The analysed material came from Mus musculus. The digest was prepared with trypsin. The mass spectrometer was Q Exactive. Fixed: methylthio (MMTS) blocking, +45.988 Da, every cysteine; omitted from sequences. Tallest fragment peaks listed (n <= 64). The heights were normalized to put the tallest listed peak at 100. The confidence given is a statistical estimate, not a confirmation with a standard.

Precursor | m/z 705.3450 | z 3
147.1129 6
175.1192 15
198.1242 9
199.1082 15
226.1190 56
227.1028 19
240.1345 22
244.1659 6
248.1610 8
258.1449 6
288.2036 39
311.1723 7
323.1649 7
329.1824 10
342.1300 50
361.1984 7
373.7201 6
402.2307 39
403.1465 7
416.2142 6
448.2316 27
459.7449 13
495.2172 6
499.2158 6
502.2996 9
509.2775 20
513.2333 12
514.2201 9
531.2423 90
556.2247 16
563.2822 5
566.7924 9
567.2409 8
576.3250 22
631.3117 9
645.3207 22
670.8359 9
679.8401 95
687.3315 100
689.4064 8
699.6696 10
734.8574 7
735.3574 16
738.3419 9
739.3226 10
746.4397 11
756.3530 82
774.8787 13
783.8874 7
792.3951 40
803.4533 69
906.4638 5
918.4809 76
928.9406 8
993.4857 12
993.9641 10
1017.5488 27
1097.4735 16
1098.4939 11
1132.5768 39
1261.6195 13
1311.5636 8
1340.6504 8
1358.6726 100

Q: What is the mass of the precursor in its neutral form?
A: That works out to 2113.013 Da: (m/z − 1.00728) × 3.

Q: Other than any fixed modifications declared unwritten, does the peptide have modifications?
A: None to report.

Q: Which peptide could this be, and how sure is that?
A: {"KEASDPQPEDVDGGLKSWR": "very strong"}

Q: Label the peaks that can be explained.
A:
m/z 175.12: y1
m/z 198.12: internal PQ-CO
m/z 199.11: internal PE-CO
m/z 226.12: internal PQ
m/z 227.10: internal PE
m/z 240.13: b2-H2O
m/z 258.14: b2
m/z 311.17: b3-H2O
m/z 329.18: b3
m/z 342.13: internal PED
m/z 361.20: y2
m/z 373.72: y6++
m/z 402.23: y7++
m/z 403.15: internal EASD
m/z 416.21: b4
m/z 448.23: y3
m/z 459.74: y8++
m/z 509.28: y9++
m/z 513.23: b5-H2O
m/z 514.22: b5-NH3
m/z 531.24: b5
m/z 556.22: internal PEDVD
m/z 566.79: y10++
m/z 567.24: internal PQPED
m/z 576.33: y4
m/z 631.31: y11++
m/z 670.84: y12-H2O++
m/z 679.84: y12++
m/z 689.41: y5
m/z 699.67: precursor-NH3+++
m/z 734.86: y13-H2O++
m/z 735.36: y13-NH3++
m/z 738.34: b7-H2O
m/z 739.32: b7-NH3
m/z 756.35: b7
m/z 783.89: y14-NH3++
m/z 792.40: y14++
m/z 803.45: y7
m/z 918.48: y8
m/z 928.94: y17++
m/z 1017.55: y9
m/z 1097.47: b10
m/z 1132.58: y10
m/z 1261.62: y11
m/z 1311.56: b12
m/z 1340.65: y12-H2O
m/z 1358.67: y12

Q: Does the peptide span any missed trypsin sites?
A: The enzyme failed to cut after K1 and K16, giving a count of 2.

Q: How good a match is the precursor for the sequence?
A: By calculation the m/z is 705.3431, which means an error of +2.6 ppm.

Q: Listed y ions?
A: y1, y2, y3, y4, y5, y6, y7, y8, y9, y10, y11, y12, y14 and y17.

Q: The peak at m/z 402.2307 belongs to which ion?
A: Assignment for m/z 402.2307: y7++, i.e. the last 7 residues (GGLKSWR), charge 2+.